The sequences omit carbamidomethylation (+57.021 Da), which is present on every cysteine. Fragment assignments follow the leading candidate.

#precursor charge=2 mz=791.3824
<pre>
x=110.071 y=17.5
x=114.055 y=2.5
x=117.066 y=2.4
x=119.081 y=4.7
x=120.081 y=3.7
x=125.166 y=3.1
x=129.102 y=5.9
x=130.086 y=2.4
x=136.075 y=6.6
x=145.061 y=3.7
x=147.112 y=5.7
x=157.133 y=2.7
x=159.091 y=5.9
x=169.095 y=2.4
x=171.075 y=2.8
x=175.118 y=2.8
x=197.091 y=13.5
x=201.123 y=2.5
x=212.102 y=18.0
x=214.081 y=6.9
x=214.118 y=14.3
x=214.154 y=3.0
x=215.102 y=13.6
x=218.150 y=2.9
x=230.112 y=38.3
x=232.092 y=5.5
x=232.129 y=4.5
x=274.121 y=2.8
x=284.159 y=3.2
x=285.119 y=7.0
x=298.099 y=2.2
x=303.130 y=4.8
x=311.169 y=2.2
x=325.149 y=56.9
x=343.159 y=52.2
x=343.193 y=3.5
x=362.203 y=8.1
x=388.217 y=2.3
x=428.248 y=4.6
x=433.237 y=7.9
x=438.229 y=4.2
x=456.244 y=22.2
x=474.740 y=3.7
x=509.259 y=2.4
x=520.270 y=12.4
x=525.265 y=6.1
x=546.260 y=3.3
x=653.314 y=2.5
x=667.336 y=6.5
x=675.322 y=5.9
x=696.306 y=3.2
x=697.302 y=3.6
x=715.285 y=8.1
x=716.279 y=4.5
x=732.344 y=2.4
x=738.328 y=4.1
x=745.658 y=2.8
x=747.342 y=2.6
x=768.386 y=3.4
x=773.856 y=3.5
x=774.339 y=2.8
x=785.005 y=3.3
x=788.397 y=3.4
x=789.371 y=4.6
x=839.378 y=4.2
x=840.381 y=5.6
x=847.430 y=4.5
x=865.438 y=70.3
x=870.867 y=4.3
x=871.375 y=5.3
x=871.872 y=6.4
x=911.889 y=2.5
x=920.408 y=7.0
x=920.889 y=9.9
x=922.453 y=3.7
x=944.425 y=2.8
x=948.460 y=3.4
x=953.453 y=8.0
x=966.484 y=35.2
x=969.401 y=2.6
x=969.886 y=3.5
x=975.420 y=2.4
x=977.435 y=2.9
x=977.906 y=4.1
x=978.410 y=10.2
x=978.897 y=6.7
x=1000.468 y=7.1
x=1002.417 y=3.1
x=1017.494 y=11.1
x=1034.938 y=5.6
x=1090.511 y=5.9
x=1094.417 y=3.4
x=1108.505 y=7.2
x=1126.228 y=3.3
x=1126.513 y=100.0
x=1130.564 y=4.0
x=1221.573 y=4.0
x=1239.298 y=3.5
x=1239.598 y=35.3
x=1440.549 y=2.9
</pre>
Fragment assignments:
b1	114.055
int(GS-CO)	117.066
imm. F	120.081
y1-H2O	129.102
y1-NH3	130.086
int(GS)	145.061
y1	147.112
b2-H2O	197.091
y2-NH3	201.123
int(TQ-H2O)	212.102
b2	215.102
y2	218.150
int(TQ)	230.112
int(IC)	274.121
int(SAGS)	303.130
b3-H2O	325.149
b3	343.159
int(TQI)	343.193
y4	362.203
a4	428.248
y5	433.237
b4-H2O	438.229
b4	456.244
y10-H2O++	474.740
y6	520.270
y7	667.336
y13-H2O++	675.322
y8	768.386
y9-H2O	847.430
y9	865.438
y10	966.484
y11-H2O	1108.505
y11	1126.513
y12	1239.598
Sequence: [Acetyl]-ATQICTPTFSAGSAK (99%)
PTMs: acetylation on the N-terminus | Chemical formula: C67H108N18O24S | Monoisotopic mass: 1580.7505 Da | Matched intensity: 64% | From protein: Keratin, type I cuticular Ha6 (Krt36, B1AQ75) | Precursor neutral mass: 1580.750 Da

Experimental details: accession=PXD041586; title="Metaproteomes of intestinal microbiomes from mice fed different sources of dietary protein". The sample: strain: C57BL/6J; material: feces; treatment: 20% casein protein diet. Peptides were generated by digestion with trypsin. Instrument: Q Exactive HF (fragmentation by HCD).